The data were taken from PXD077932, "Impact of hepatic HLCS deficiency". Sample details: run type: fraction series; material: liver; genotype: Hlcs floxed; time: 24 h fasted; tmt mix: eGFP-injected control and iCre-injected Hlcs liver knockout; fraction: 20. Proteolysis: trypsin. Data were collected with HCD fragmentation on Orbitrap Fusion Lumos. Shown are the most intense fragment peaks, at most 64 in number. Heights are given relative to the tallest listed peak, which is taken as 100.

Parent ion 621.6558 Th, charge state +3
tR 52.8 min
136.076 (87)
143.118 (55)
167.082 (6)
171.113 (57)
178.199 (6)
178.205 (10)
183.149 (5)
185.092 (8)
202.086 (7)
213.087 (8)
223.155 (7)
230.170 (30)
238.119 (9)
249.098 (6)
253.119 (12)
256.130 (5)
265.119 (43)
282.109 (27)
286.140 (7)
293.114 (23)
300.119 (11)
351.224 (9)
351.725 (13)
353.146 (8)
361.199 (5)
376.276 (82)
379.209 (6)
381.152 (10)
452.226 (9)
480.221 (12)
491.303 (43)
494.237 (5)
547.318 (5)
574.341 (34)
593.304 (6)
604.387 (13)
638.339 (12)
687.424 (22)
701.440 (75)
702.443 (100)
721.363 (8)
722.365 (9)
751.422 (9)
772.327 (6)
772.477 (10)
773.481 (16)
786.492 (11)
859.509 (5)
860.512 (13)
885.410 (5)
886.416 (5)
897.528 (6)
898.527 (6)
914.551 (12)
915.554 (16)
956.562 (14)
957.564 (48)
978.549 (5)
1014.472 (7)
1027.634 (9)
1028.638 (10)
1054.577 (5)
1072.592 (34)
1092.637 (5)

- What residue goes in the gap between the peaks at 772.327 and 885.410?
  For a gap of 113.083, the match is leucine or isoleucine (L/I), with residue mass 113.084.

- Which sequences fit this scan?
  YEVDQHIQVLM(+15.99)DK(+229.16)
How sure: 99%

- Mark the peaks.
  [(136.076, "imm. Y"), (376.276, "y1"), (491.303, "y2"), (265.119, "a2"), (574.341, "y3-CH4SO"), (230.170, "intact tag"), (293.114, "b2"), (687.424, "y4-CH4SO"), (914.551, "y6-CH4SO"), (480.221, "internal-VDQH"), (638.339, "y3"), (786.492, "y5-CH4SO"), (381.152, "internal-DQH"), (1028.638, "y7-CH4SO+i"), (751.422, "y4"), (1027.634, "y7-CH4SO"), (772.327, "b6"), (379.209, "internal-QHI"), (886.416, "b7+i"), (885.410, "b7"), (978.549, "y6"), (494.237, "internal-DQHI")]

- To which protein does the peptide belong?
  Apolipoprotein B-100 (Apob, E9Q414), residues 2347 to 2359.

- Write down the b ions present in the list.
  b2, b6 and b7.

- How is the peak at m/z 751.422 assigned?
  The ion y4 gives the peak at m/z 751.422; it corresponds to the last 4 residues (LMDK), charge 1+.

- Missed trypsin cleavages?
  None.